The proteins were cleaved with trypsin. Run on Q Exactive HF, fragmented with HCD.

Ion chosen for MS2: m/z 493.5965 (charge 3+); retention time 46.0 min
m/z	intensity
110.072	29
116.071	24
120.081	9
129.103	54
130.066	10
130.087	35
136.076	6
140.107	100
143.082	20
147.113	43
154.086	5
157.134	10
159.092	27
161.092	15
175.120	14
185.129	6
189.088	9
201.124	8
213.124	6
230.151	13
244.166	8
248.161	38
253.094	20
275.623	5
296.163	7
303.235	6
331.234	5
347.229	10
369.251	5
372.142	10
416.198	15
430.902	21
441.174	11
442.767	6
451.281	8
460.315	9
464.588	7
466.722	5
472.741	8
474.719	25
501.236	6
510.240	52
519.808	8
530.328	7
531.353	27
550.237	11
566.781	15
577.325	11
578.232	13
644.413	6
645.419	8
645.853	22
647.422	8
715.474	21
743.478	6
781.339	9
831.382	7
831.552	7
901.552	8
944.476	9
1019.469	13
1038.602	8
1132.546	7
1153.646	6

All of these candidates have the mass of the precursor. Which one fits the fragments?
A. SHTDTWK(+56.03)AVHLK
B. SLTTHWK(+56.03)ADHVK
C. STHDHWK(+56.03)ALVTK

Pick C, STHDHWK(+56.03)ALVTK. Matched fragment ions of the b and y series: 6 for A, 2 for B and 21 for C.

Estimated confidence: fairly confident
Peak labels:
  129.103 y(1)-H2O
  510.240 b(8)^2
  147.113 y(1)
  248.161 y(2)
  130.087 y(1)-NH3
  110.072 H immonium
  159.092 W immonium
  531.353 y(5)
  474.719 b(7)^2
  116.071 y(2)-NH3^2
  645.853 y(10)^2
  715.474 y(6)
  430.902 y(10)^3
  253.094 int HD
  566.781 b(9)^2
  161.092 a(2)
  578.232 b(5)
  230.151 y(2)-H2O
  1019.469 b(8)
  550.237 a(5)
  441.174 b(4)
  577.325 y(9)^2
  347.229 y(3)
  157.134 int AL-CO
  189.088 b(2)
  460.315 y(4)
  451.281 y(7)^2
  201.124 int VT
  901.552 y(7)
  1038.602 y(8)
  519.808 y(8)^2
  464.588 y(11)^3
  1132.546 b(9)
  501.236 b(8)-H2O^2
  185.129 int AL
  442.767 y(7)-NH3^2
  1153.646 y(9)
  369.251 int K(+56.03)AL